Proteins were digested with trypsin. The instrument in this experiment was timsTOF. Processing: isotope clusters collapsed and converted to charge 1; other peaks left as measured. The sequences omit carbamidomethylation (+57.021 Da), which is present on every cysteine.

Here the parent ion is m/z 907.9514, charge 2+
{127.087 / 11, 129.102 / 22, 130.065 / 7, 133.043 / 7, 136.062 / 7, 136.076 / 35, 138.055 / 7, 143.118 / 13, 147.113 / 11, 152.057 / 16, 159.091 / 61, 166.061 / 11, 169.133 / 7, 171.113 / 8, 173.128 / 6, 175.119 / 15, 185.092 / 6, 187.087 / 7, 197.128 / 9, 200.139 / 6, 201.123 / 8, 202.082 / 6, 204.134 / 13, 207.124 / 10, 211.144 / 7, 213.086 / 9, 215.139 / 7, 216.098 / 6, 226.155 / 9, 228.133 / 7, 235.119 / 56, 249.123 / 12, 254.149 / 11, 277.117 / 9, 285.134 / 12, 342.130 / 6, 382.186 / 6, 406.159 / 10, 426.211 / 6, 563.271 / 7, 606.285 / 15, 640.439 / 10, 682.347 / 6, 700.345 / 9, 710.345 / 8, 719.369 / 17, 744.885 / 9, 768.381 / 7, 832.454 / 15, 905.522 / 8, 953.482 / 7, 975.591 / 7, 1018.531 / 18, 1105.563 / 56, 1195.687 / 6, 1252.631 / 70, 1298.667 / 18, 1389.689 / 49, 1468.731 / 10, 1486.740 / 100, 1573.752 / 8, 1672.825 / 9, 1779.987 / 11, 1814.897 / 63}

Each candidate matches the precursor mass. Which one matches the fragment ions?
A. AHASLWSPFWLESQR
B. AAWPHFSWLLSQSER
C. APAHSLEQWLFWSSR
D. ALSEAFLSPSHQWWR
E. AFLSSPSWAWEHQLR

AAWPHFSWLLSQSER, listed as B. Matched b and y fragment ions: 2 for A, 13 for B, 1 for C, 1 for D and 1 for E.

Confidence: 99%
Matched peaks: 159.091: immonium W | 173.128: LS-28 internal | 175.119: y1 | 201.123: LS internal | 207.124: PH-28 internal | 216.098: SQ internal | 235.119: PH internal | 285.134: HF internal | 382.186: PHF internal | 426.211: b4 | 563.271: b5 | 606.285: y5 | 682.347: a6 | 710.345: b6 | 719.369: y6 | 768.381: PHFSWL internal | 832.454: y7 | 1018.531: y8 | 1105.563: y9 | 1252.631: y10 | 1389.689: y11 | 1468.731: y12-18 | 1486.740: y12 | 1672.825: y13 | 1814.897: parent